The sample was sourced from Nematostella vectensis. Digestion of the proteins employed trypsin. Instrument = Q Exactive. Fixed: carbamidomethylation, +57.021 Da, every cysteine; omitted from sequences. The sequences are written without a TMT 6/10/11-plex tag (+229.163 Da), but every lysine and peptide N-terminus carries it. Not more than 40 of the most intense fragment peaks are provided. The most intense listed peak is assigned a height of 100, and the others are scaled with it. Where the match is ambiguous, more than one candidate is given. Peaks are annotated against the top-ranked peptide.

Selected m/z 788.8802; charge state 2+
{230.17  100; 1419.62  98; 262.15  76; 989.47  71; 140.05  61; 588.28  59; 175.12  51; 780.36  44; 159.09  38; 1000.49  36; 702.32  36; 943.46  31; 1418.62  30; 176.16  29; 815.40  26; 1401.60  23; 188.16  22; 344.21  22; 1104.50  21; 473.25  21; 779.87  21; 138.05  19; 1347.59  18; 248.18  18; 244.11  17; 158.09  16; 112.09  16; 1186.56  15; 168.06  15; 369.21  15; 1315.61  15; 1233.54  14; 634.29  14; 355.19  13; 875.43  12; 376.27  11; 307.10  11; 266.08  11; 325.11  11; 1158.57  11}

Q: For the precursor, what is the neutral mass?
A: From (m/z − 1.00728) × 2 we get 1575.746 Da.

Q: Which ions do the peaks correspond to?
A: 230.17: intact tag, 262.15: y2, 989.47: y8, 588.28: b3, 175.12: y1, 780.36: parent-NH3^2+, 159.09: W immonium, 1000.49: b7, 702.32: b4, 943.46: b6, 815.40: b5, 344.21: b1, 1104.50: y9, 473.25: b2, 779.87: parent-H2O^2+, 244.11: int. GW, 158.09: y1-NH3, 112.09: R-NH3 immonium, 1186.56: b8, 1315.61: b9, 1233.54: y10, 634.29: y5, 875.43: y7, 1158.57: a8

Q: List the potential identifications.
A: NEDNLQGWESR (firm)